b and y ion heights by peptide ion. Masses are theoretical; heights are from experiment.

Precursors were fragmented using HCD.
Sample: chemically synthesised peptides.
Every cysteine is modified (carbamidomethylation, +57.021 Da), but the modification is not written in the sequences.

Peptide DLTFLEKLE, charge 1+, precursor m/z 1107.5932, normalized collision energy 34
148.060 2 y1
229.118 29 b2
330.166 100 b3
389.239 85 y3
477.234 68 b4
518.282 36 y4
590.318 46 b5
631.366 21 y5
719.361 20 b6
778.435 6 y6
847.456 6 b7
879.482 4 y7
960.540 44 b8
992.566 2 y8

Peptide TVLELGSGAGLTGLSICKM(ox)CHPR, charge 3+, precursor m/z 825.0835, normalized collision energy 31
175.119 5 y1
201.123 75 b2
272.172 21 y2
314.207 25 b3
409.231 6 y3
443.250 33 b4
602.773 4 y9^2+
716.297 5 y5
738.349 11 y12^2+
823.402 21 y14^2+
828.446 6 b9
858.921 6 y15^2+
885.468 5 b10
887.431 26 y16^2+
930.948 29 y17^2+
959.458 100 y18^2+
1004.422 10 y7
1016.000 54 y19^2+
1080.522 31 y20^2+
1137.064 23 y21^2+
1204.538 12 y9
1374.644 13 y11

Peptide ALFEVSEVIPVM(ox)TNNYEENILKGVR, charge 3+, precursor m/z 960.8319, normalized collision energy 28
175.119 5 y1
185.128 8 b2
331.209 6 y3
332.197 9 b3
343.240 3 y6^2+
459.304 3 y4
461.239 15 b4
560.308 7 b5
572.388 3 y5
647.340 2 b6
775.402 2 y13^2+
776.383 5 b7
799.515 2 y7
848.920 6 y14^2+
875.451 7 b8
898.454 2 y15^2+
946.980 100 y16^2+
1003.522 36 y17^2+
1053.057 12 y18^2+
1117.578 10 y19^2+
1161.094 30 y20^2+
1210.628 10 y21^2+
1275.149 4 y22^2+
1275.643 4 b22^2+
1334.706 2 y11
1348.684 4 y23^2+
1892.953 4 y16

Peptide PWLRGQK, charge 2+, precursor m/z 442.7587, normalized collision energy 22
147.113 27 y1
284.139 49 b2
369.706 10 b6^2+
394.232 23 y6^2+
601.378 100 y5
738.405 34 b6
787.457 73 y6

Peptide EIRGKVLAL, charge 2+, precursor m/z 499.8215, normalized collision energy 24
132.102 27 y1
203.139 48 y2
243.134 16 b2
316.223 11 y3
398.756 38 b7^2+
434.274 87 b8^2+
435.300 100 y8^2+
584.352 11 b5
683.420 29 b6
796.504 52 b7

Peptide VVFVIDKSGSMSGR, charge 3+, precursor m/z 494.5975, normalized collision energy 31
175.119 9 y1
199.144 43 b2
232.140 2 y2
319.172 5 y3
346.213 12 b3
405.200 19 y8^2+
445.281 1 b4
450.213 4 y4
462.714 25 y9^2+
519.256 73 y10^2+
537.245 4 y5
568.790 41 y11^2+
594.266 21 y6
642.324 100 y12^2+
673.392 1 b6
681.298 54 y7
691.858 13 y13^2+
809.393 16 y8
924.420 24 y9
1037.504 17 y10
1136.573 1 y11

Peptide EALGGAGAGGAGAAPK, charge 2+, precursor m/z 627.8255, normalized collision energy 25
147.113 2 y1
201.087 35 b2
244.166 19 y2
314.171 12 b3
315.203 8 y3
371.193 7 b4
386.240 1 y4
414.222 1 y11^2+
428.214 5 b5
442.733 3 y12^2+
443.261 4 y5
471.244 13 y13^2+
499.251 14 b6
514.298 2 y6
527.786 54 y14^2+
556.273 4 b7
571.320 7 y7
627.310 28 b8
628.341 100 y8
684.331 2 b9
699.378 12 y9
756.400 51 y10
812.390 3 b11
827.437 12 y11
869.411 1 b12
884.458 21 y12
940.448 3 b13
941.480 45 y13
1011.485 5 b14
1054.564 10 y14

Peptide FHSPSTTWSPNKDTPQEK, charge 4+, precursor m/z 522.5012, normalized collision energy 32
147.113 61 y1
276.155 14 y2
285.135 60 b2
372.167 39 b3
404.214 10 y3
423.222 11 y7^2+
469.219 9 b4
480.243 13 y8^2+
501.267 64 y4
528.770 100 y9^2+
556.251 16 b5
572.286 76 y10^2+
602.314 34 y5
647.310 28 y17^3+
657.299 14 b6
665.325 47 y11^2+
715.849 8 y12^2+
717.341 25 y6
758.347 10 b7
845.436 28 y7
1056.532 23 y9

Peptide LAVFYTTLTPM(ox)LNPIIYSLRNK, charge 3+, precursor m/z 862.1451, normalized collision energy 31
147.113 39 y1
185.128 86 b2
261.156 8 y2
284.197 52 b3
431.265 8 b4
447.264 16 y7^2+
552.332 18 y9^2+
617.373 27 y5
780.436 44 y6
787.940 100 y13^2+
838.464 51 y14^2+
893.520 40 y7
945.529 31 y16^2+
996.053 34 y17^2+
1077.585 15 y18^2+
1151.119 21 y19^2+
1217.700 18 y10
1574.872 29 y13

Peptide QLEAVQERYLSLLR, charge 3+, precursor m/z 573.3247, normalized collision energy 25
175.119 3 y1
201.147 1 y3^2+
242.150 9 b2
244.663 1 y4^2+
288.203 1 y2
301.205 1 y5^2+
371.193 2 b3
382.737 1 y6^2+
401.287 2 y3
442.230 1 b4
460.787 7 y7^2+
477.754 1 b8^2+
488.319 14 y4
525.309 19 y8^2+
541.298 1 b5
589.338 100 y9^2+
601.403 4 y5
615.828 1 b10^2+
638.872 59 y10^2+
659.344 1 b11^2+
674.391 69 y11^2+
738.912 79 y12^2+
764.466 2 y6
795.454 8 y13^2+

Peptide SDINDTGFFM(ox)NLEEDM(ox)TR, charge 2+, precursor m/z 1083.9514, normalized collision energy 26
175.119 17 y1
203.066 3 b2
276.167 13 y2
316.150 18 b3
423.202 21 y3
430.193 18 b4
538.229 47 y4
545.220 30 b5
646.268 40 b6
667.272 71 y5
703.289 22 b7
761.321 4 y12^2+
796.314 86 y6
811.845 23 y13^2+
850.358 34 b8
869.358 5 y14^2+
909.398 36 y7
926.380 44 y15^2+
982.922 29 y16^2+
997.426 18 b9
1023.441 64 y8
1144.462 12 b10
1170.477 72 y9
1258.505 4 b11
1317.545 100 y10
1371.589 14 b12
1464.613 26 y11
1500.631 8 b13
1521.635 58 y12
1622.682 18 y13
1737.709 7 y14

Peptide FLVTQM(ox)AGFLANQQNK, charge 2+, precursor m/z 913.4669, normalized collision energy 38
147.113 6 y1
261.156 100 y2
261.160 100 b2
360.228 7 b3
389.214 15 y3
517.273 11 y4
631.316 22 y5
702.353 32 y6
815.437 15 y7
1019.527 11 y9
1090.564 11 y10